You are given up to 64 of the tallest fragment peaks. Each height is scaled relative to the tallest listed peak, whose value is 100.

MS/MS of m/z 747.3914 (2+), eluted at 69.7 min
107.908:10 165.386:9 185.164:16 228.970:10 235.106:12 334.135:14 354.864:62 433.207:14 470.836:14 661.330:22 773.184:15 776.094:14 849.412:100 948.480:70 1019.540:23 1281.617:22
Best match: LVDFAVTSPFGQGR
Confidence: fairly confident
Modifications: none
Elemental formula: C68H104N18O20
Explained intensity: 66%
Cleavages seen: 5 of 13
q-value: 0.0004
Order not shown by the fragments: L1-V2, D3-F4, T7-S8, P9-R14
Explained peaks: 185.164: a2 | 334.135: int DFA | 433.207: int VDFA | 661.330: y6 | 849.412: y8 | 948.480: y9 | 1019.540: y10 | 1281.617: y12

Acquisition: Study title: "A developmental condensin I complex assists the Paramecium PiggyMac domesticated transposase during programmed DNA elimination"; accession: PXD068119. The sample is from Paramecium tetraurelia. Digested with trypsin. Instrument for these spectra: timsTOF Pro 2.